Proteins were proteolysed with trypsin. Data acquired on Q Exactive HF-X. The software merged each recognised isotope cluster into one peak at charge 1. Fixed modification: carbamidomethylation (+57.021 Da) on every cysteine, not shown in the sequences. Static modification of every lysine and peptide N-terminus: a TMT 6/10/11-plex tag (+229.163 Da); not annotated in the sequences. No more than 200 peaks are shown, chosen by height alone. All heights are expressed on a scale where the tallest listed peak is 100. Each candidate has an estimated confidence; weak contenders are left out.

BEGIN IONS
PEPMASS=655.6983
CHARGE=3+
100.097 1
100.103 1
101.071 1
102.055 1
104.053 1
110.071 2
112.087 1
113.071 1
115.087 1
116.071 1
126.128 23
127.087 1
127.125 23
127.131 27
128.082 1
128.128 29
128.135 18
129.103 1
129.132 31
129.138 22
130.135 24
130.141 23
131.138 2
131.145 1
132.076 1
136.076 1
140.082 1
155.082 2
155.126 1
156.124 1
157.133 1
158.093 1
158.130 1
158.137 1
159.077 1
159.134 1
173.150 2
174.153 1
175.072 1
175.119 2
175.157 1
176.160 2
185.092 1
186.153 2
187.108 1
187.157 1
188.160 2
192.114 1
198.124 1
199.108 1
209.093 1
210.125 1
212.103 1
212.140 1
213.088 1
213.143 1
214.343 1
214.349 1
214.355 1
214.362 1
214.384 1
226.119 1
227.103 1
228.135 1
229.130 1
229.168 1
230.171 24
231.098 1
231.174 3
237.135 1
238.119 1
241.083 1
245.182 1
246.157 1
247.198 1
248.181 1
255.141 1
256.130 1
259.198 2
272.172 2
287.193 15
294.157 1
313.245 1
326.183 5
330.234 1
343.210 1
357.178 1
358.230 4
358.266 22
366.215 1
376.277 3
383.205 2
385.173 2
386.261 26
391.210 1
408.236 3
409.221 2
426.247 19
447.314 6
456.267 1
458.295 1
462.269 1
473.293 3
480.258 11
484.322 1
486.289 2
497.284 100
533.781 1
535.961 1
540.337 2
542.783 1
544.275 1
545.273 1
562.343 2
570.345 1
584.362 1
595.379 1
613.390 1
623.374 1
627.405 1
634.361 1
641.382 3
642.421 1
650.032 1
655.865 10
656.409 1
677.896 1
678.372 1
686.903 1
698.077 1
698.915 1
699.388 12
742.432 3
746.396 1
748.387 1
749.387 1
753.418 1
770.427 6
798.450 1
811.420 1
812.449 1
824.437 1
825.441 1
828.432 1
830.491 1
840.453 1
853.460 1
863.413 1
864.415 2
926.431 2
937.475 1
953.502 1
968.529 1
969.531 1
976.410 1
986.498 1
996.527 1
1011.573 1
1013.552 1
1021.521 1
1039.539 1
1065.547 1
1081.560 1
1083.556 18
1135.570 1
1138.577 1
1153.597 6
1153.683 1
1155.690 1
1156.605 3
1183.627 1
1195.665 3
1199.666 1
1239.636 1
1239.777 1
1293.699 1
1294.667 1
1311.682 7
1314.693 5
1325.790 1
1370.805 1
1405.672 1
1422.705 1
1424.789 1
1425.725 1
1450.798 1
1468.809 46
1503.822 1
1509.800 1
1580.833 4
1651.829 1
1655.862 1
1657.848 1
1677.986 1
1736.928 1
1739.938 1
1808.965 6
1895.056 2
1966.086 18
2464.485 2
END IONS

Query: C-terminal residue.
A, alanine.

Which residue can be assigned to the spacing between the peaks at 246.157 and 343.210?
The difference is 97.053, which corresponds to proline (P), residue mass 97.053.

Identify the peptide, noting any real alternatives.
- GVPGTEPEKDPGPRA | near certain, 99%

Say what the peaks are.
immonium E (102.06) | immonium R-NH3 (112.09) | reporter ion (126.13) | int PG-CO (127.09) | reporter ion (127.13) | reporter ion (127.13) | reporter ion (128.13) | reporter ion (128.14) | reporter ion (129.13) | reporter ion (129.14) | reporter ion (130.14) | reporter ion (130.14) | reporter ion (131.14) | reporter ion (131.15) | int PG (155.08) | int GT (159.08) | int DP-CO (185.09) | int EP-CO (199.11) | int EP-H2O (209.09) | int DP (213.09) | int EP (227.10) | y2-NH3 (229.13) | tag ion (230.17) | int TE (231.10) | tag ion M+1 (231.17) | int PGT-H2O (238.12) | y2 (246.16) | int PGT (256.13) | a1 (259.20) | b1 (287.19) | y3-NH3 (326.18) | y3 (343.21) | a2 (358.27) | y4-NH3 (383.21) | int PGTE (385.17) | b2 (386.26) | int PGPR (408.24) | int KD (473.29) | y5-NH3 (480.26) | y5 (497.28) | b4 (540.34) | int KDP (570.35) | int PEK (584.36) | a5 (613.39) | b5-H2O (623.37) | b5 (641.38) | int PEKD (699.39) | a6 (742.43) | b6 (770.43) | int PEKDPG (853.46) | a8 (968.53) | b8 (996.53) | y9 (1195.67) | b10-H2O (1450.80) | b10 (1468.81)

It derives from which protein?
Biogenesis of lysosome-related organelles complex 1 subunit 3 (BLOC1S3, Q6QNY0), residues 188 to 202.

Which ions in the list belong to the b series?
b1, b2, b4, b5, b6, b8 and b10.

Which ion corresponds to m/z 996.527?
The m/z 996.527 peak is b8, meaning the first 8 residues (GVPGTEPE), charge 1+.

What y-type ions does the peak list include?
y2, y3, y5 and y9.